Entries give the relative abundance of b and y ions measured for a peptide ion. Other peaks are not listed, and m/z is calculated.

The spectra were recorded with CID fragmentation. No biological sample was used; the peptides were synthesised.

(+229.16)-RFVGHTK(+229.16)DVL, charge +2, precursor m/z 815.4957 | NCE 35
[1244.720,4] (y9)
[1097.652,1] (y8)
[998.583,3] (y7)
[941.562,1] (y6)
[826.489,1] (b5)
[804.503,2] (y5)
[749.948,16] (b9++)
[703.455,2] (y4)
[700.414,100] (b8++)
[689.430,1] (b4)
[642.901,3] (b7++)
[632.408,2] (b3)
[386.271,2] (b1)

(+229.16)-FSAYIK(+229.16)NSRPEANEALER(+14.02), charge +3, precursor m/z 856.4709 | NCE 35
[1525.889,3] (b9)
[1369.788,5] (b8)
[1285.650,1] (y11)
[1282.756,5] (b7)
[1198.617,47] (y10)
[1190.139,100] (b17++)
[1168.713,28] (b6)
[1125.618,58] (b16++)
[1096.087,94] (y17++)
[1069.076,53] (b15++)
[1052.571,27] (y16++)
[1042.516,53] (y9)
[1033.557,83] (b14++)
[1017.052,24] (y15++)
[969.036,16] (b13++)
[945.464,1] (y8)
[935.521,14] (y14++)
[912.014,9] (b12++)
[878.979,9] (y13++)
[876.496,56] (b11++)
[816.421,46] (y7)
[811.455,16] (b5)
[763.448,57] (b9++)
[745.384,8] (y6)
[700.350,58] (y12++)
[698.371,16] (b4)
[685.398,10] (b8++)
[643.328,13] (y11++)
[641.882,4] (b7++)
[631.341,6] (y5)
[599.812,6] (y10++)
[584.860,9] (b6++)
[535.308,11] (b3)
[521.762,4] (y9++)
[502.298,31] (y4)
[473.235,4] (y8++)
[464.271,9] (b2)
[431.261,2] (y3)
[377.239,13] (b1)
[373.196,1] (y6++)
[316.174,1] (y5++)

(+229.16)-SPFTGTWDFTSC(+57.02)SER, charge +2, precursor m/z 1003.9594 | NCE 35
[1832.800,19] (b14)
[1703.757,3] (b13)
[1690.717,100] (y14)
[1616.725,9] (b12)
[1593.664,7] (y13)
[1456.695,4] (b11)
[1446.595,36] (y12)
[1369.663,12] (b10)
[1345.548,45] (y11)
[1288.526,15] (y10)
[1268.615,3] (b9)
[1187.479,33] (y9)
[1121.547,18] (b8)
[1006.520,5] (b7)
[886.372,3] (y7)
[845.862,35] (y14++)
[820.440,30] (b6)
[797.336,4] (y13++)
[723.801,5] (y12++)
[719.393,16] (b5)
[673.278,4] (y11++)
[662.371,21] (b4)
[644.767,7] (y10++)
[638.256,2] (y5)
[594.243,2] (y9++)
[561.323,21] (b3)
[551.224,2] (y4)
[391.194,3] (y3)
[317.202,29] (b1)
[304.162,3] (y2)

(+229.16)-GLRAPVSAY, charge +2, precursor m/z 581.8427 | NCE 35
[981.604,12] (b8)
[910.567,16] (b7)
[876.494,7] (y8)
[823.535,19] (b6)
[763.410,5] (y7)
[724.467,2] (b5)
[627.414,10] (b4)
[607.309,7] (y6)
[556.377,16] (b3)
[536.271,10] (y5)
[491.306,100] (b8++)
[455.787,72] (b7++)
[438.751,10] (y8++)
[412.271,22] (b6++)
[400.276,9] (b2)
[362.737,7] (b5++)
[340.150,7] (y3)
[314.211,5] (b4++)
[287.192,5] (b1)
[253.118,9] (y2)
[182.081,14] (y1)

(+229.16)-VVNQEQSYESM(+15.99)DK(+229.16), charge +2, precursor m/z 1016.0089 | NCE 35
[1655.742,75] (b12)
[1306.648,75] (b9)
[1232.567,25] (y8)
[1177.605,25] (b8)
[1104.508,25] (y7)
[927.510,50] (b6)
[799.451,50] (b5)
[725.370,50] (y4)
[542.350,25] (b3)
[428.307,25] (b2)
[376.276,100] (y1)

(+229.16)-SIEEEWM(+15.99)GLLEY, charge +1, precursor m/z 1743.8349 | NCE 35
[1562.761,100] (b11)
[1433.718,73] (b10)
[1320.634,71] (b9)
[1207.550,17] (b8)
[1150.529,30] (b7)
[1003.493,40] (b6)
[817.414,37] (b5)
[688.371,14] (b4)
[559.329,6] (b3)

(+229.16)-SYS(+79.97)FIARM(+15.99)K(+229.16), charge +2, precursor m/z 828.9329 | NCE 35
[1340.664,7] (y8)
[1281.590,10] (b8)
[1177.600,6] (y7)
[1134.555,8] (b7)
[1010.602,50] (y6)
[978.453,15] (b6)
[907.416,18] (b5)
[863.533,12] (y5)
[794.332,8] (b4)
[750.449,100] (y4)
[679.412,22] (y3)
[670.835,26] (y8++)
[647.264,4] (b3)
[641.299,25] (b8++)
[567.781,2] (b7++)
[523.311,8] (y2)
[505.805,12] (y6++)
[480.266,17] (b2)
[376.276,39] (y1)
[375.728,4] (y4++)
[317.202,5] (b1)

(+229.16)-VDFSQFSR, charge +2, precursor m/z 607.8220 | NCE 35
[1040.525,18] (b7)
[953.493,19] (b6)
[886.405,32] (y7)
[806.425,40] (b5)
[771.378,92] (y6)
[678.366,12] (b4)
[624.310,7] (y5)
[591.334,16] (b3)
[537.278,4] (y4)
[444.266,100] (b2)
[443.706,4] (y7++)
[409.219,4] (y3)
[329.239,16] (b1)
[262.151,2] (y2)
[175.119,4] (y1)